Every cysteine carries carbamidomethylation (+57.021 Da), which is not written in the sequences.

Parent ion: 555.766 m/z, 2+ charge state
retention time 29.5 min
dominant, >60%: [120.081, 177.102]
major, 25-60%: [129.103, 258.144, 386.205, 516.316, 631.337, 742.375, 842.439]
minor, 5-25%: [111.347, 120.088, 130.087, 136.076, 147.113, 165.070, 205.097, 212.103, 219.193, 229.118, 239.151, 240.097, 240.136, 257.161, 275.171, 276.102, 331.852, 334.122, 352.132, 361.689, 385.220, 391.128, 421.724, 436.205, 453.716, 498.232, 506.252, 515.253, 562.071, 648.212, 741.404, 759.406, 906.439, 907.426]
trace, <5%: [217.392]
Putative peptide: GFM(ox)QDLQQK [confident, 99%]
Mods: oxidation on M3
Elemental formula: C47H75N13O16S
Share of listed intensity explained: 82%
Backbone bonds with an ion: 6 of 8
Source protein: Macrosialin (CD68, P34810)
Residues: 226-234
Species: Homo sapiens
Identified fragments: immonium F at 120.081, y1-H2O at 129.103, y1-NH3 at 130.087, y1 at 147.113, a2 at 177.102, b2 at 205.097, int DL at 229.118, y2-H2O at 257.161, y2-NH3 at 258.144, y2 at 275.171, int M(ox)Q at 276.102, b3-H2O at 334.122, b3 at 352.132, y3-H2O at 385.220, y3-NH3 at 386.205, int M(ox)QD at 391.128, y7-CH4SO(2+) at 421.724, y7(2+) at 453.716, y4 at 516.316, y5 at 631.337, y6-H2O at 741.404, y6-NH3 at 742.375, y6 at 759.406, y7-CH4SO at 842.439, y7 at 906.439

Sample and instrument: In terms of species, the sample is from Homo sapiens. Method used for fragmentation: HCD.